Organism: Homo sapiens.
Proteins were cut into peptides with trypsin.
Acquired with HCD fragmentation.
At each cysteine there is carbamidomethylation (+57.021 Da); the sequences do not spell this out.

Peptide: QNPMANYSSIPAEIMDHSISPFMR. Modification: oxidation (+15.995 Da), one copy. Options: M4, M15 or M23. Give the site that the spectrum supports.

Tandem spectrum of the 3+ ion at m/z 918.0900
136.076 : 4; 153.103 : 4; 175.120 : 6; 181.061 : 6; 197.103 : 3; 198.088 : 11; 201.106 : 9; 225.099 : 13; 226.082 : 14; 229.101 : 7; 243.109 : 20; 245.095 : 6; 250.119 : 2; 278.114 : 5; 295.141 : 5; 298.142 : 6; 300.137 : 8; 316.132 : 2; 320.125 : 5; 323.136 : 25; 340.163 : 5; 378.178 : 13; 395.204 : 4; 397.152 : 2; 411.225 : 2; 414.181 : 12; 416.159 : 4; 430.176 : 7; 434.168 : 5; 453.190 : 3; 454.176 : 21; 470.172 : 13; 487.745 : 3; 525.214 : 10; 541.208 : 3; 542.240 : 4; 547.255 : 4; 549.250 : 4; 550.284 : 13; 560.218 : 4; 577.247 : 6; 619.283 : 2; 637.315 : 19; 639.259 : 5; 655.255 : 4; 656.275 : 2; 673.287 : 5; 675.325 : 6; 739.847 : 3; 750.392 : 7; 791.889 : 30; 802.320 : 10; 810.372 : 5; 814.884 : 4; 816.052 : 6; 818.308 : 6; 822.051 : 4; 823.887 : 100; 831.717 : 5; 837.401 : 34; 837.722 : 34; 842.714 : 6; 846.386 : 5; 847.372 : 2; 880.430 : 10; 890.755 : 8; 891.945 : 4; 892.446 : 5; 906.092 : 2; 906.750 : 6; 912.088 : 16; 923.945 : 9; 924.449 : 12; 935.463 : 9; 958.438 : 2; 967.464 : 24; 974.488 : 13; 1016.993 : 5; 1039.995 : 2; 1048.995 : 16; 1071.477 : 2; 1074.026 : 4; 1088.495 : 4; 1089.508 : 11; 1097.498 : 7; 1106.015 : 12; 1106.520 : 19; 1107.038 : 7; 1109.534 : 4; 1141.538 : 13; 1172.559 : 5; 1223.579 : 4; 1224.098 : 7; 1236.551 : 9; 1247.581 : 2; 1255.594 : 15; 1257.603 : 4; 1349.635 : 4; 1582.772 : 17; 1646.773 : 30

M15 bears the modification, and the peptide is QNPMANYSSIPAEIM(ox)DHSISPFMR. Modification at M15 explains y4 at 550.284, y5 at 637.315 and y8 at 974.488; modification at M23 does not. The ion evidence from y14++ at 823.887, y17++ at 967.464 and y14 at 1646.773 matches a modified M15 and not a modification on M4.

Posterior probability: 99%
Peak assignments: 175.120 (y1); 550.284 (y4); 637.315 (y5); 750.392 (y6); 974.488 (y8); 487.745 (y8++); 1089.508 (y9); 1236.551 (y10); 1349.635 (y11); 675.325 (y11++); 739.847 (y12++); 1646.773 (y14); 823.887 (y14++); 880.430 (y15++); 923.945 (y16++); 967.464 (y17++); 1048.995 (y18++); 1106.015 (y19++); 1141.538 (y20++); 1255.594 (y22++); 243.109 (b2); 340.163 (b3); 542.240 (b5); 1172.559 (y10-CH4SO); 1582.772 (y14-CH4SO); 791.889 (y14-CH4SO++); 814.884 (y14-H2O++); 891.945 (y16-CH4SO++); 935.463 (y17-CH4SO++); 1016.993 (y18-CH4SO++); 1039.995 (y18-H2O++); 1097.498 (y19-NH3++); 1109.534 (y20-CH4SO++); 1223.579 (y22-CH4SO++); 225.099 (b2-H2O); 226.082 (b2-NH3); 323.136 (b3-NH3); 453.190 (b4-H2O); 454.176 (b4-NH3); 525.214 (b5-NH3); 639.259 (b6-NH3); 802.320 (b7-NH3); 1088.495 (b10-H2O); 912.088 (precursor-H2O+++); 201.106 (internal PM-CO); 229.101 (internal PM); 250.119 (internal NY-CO); 278.114 (internal NY); 298.142 (internal PAE); 300.137 (internal PMA); 411.225 (internal IPAE); 414.181 (internal NPMA); 577.247 (internal PMANY); 673.287 (internal PAEIM(ox)D); 136.076 (imm(Y)); 892.446 (y16-CH4SO++ iso1); 924.449 (y16++ iso1); 1106.520 (y19++ iso1)